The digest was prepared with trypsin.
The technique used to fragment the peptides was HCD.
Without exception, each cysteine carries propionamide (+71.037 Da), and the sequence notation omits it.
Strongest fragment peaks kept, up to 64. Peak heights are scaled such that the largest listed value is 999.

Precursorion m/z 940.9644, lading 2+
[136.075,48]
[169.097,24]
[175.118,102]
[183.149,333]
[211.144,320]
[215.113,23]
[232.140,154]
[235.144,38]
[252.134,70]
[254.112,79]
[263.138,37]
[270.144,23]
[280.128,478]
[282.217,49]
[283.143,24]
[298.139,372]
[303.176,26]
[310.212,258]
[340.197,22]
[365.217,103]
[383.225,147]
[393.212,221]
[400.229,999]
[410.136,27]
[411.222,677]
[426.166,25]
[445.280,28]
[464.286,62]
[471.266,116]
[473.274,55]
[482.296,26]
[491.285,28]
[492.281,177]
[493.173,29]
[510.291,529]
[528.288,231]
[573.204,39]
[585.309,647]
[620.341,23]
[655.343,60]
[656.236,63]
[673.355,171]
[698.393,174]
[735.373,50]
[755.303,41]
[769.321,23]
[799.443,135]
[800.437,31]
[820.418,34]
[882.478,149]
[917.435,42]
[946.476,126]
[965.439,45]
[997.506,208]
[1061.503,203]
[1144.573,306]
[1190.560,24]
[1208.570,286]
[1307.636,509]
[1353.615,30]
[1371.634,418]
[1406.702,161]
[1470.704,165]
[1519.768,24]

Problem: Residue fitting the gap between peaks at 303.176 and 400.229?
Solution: The interval measures 97.053 and matches proline (P), residue mass 97.053.

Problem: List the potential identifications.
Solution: (ac)-GTPIVYFDM(ox)TIGGAPAGR
ID confidence: 99%
Next best: none

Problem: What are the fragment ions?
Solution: 136.075 -> immonium Y, 169.097 -> internal AP, 175.118 -> y1, 183.149 -> internal PI-CO, 211.144 -> internal PI, 215.113 -> y2-NH3, 232.140 -> y2, 235.144 -> internal VY-CO, 263.138 -> internal VY, 270.144 -> a3, 280.128 -> b3-H2O, 298.139 -> b3, 303.176 -> y3, 310.212 -> internal PIV, 393.212 -> b4-H2O, 400.229 -> y4, 410.136 -> internal FDM(ox), 411.222 -> b4, 426.166 -> internal YFD, 471.266 -> y5, 473.274 -> internal PIVY, 482.296 -> a5, 492.281 -> b5-H2O, 510.291 -> b5, 528.288 -> y6, 573.204 -> internal YFDM(ox), 585.309 -> y7, 620.341 -> internal PIVYF, 655.343 -> b6-H2O, 673.355 -> b6, 698.393 -> y8, 735.373 -> internal PIVYFD, 799.443 -> y9, 820.418 -> b7, 882.478 -> y10-CH4SO, 917.435 -> b8-H2O, 946.476 -> y10, 997.506 -> y11-CH4SO, 1061.503 -> y11, 1144.573 -> y12-CH4SO, 1190.560 -> y12-H2O, 1208.570 -> y12, 1307.636 -> y13-CH4SO, 1371.634 -> y13, 1406.702 -> y14-CH4SO, 1470.704 -> y14

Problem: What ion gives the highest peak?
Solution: For m/z 400.229, the assignment is y4: the last 4 residues (PAGR), charge 1+.

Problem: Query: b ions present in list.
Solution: b3, b4, b5, b6 and b7.

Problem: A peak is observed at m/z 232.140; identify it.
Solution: m/z 232.140 is identified as y2, representing the last 2 residues (GR), charge 1+.

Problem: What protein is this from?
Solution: Peptidyl-prolyl cis-trans isomerase (PANT1444_LOCUS21811, A0A7S0I674, Phaeocystis antarctica), residues 2 to 19.